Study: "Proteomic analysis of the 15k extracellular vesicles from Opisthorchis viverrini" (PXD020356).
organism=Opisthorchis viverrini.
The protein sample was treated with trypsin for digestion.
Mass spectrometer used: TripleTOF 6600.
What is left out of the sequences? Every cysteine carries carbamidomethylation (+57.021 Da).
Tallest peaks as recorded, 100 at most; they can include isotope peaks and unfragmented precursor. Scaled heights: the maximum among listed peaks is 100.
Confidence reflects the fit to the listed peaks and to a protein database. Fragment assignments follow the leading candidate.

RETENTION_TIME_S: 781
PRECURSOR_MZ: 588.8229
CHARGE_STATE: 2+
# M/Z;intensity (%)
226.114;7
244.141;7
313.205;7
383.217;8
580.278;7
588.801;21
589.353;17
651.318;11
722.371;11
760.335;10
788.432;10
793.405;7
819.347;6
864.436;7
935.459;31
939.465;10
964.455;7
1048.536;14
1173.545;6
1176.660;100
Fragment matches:
| m/z | ion |
|---|---|
| 580.28 | y4+ |
| 651.32 | y5+ +A |
| 722.37 | y6+ +A |
| 793.41 | y7+ +A |
| 864.44 | y8+ +A |
| 935.46 | y9+ +A |
| 1048.54 | y10+ +L |
Candidate: KLAAAAAQYNR
Conf.: 0.99
Mods: none; Chemical formula: C51H85N17O15; Theoretical neutral mass: 1175.6411 Da; Precursor error: -8.4 ppm; Backbone bonds with an ion: 7 of 10; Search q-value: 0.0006; Precursor neutral mass: 1175.631 Da; Stretches of unproven order: Q8-R11